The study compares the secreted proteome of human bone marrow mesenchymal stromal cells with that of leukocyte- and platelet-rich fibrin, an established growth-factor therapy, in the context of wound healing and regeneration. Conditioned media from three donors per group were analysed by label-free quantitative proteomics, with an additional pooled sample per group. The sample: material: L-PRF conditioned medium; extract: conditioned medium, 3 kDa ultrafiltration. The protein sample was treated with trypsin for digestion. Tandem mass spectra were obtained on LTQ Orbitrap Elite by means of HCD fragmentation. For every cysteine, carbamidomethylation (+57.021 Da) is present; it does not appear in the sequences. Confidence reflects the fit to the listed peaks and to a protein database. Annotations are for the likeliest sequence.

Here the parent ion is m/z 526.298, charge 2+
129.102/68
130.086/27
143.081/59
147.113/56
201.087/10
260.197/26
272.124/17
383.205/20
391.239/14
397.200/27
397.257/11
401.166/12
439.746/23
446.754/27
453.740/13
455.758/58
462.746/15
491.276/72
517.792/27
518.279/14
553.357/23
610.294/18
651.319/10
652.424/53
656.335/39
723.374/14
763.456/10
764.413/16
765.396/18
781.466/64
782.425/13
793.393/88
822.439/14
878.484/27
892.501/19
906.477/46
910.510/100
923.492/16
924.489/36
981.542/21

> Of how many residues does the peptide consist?
10 residues long.

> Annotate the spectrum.
| m/z | ion |
|---|---|
| 129.102 | y1-H2O |
| 130.086 | y1-NH3 |
| 147.113 | y1 |
| 453.740 | y9-NH3++ |
| 610.294 | y6 |
| 723.374 | y7 |
| 822.439 | y8 |
| 906.477 | y9-NH3 |
| 923.492 | y9 |

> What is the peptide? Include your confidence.
KTVIGPDGHK
Confidence: secure

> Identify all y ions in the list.
y1, y6, y7, y8 and y9.

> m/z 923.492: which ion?
For m/z 923.492, the assignment is y9: the last 9 residues (TVIGPDGHK), charge 1+.

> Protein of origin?
Fibrinogen alpha chain (FGA, P02671), residues 467 to 476.